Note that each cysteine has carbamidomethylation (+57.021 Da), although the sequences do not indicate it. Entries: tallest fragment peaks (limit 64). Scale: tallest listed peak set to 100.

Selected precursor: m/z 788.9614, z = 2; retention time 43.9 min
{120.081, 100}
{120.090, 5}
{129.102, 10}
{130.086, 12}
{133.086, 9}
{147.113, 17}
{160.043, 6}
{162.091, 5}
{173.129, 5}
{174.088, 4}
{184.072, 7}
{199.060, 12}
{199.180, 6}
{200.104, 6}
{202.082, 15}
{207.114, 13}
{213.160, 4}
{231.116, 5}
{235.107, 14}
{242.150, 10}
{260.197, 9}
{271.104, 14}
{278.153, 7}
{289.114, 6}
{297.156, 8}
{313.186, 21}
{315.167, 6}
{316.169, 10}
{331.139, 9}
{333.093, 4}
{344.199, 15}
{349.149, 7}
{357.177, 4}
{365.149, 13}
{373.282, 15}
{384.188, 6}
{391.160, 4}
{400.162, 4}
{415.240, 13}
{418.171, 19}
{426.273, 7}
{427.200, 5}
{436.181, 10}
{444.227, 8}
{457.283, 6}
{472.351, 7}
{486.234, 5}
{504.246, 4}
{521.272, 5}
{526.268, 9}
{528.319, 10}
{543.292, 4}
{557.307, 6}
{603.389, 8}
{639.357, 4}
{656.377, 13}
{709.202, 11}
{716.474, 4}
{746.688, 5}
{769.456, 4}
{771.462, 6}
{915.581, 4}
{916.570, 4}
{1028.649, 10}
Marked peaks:
147.113,y1 +K
260.197,y2 +I
373.282,y3 +L
472.351,y4 +V
603.389,y5 +M
716.474,y6 +I
1028.649,y9 +LQA
235.107,b2 +FS
349.149,b3 +N
436.181,b4 +S
129.102,y1-H2O
130.086,y1-NH3
331.139,b3-H2O
418.171,b4-H2O
207.114,a2
174.088,SN-CO internal
184.072,SN-H2O internal
200.104,QA internal
202.082,SN internal
213.160,VL internal
231.116,MV internal
242.150,LQ internal
271.104,SNS-H2O internal
289.114,SNS internal
297.156,NSI-H2O internal
313.186,LQA internal
315.167,NSI internal
316.169,AIM internal
344.199,IMV internal
426.273,ILQA internal
444.227,QAIM internal
457.283,IMVL internal
120.081,immonium F
Leading candidate: FSNSILQAIMVLIK, probability 99%
Modifications: none
Formula: C73H125N17O19S
Matched intensity: 67%
Cleavages seen: 10 of 13
Protein match: Vesicle-fusing ATPase (PF3D7_0303000, O77313)
Organism: Plasmodium falciparum
Residues the ladder does not order: F1-S2, L6-A8

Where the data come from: The biological source of the sample is Plasmodium falciparum 3D7. Conditions of this sample: genotype: episomal PfRbx1-myc expression; treatment: Myc-Trap immunoprecipitation; extract: anti-Myc immunoprecipitate eluate. Digestion: trypsin. Acquisition: HCD on Q Exactive HF.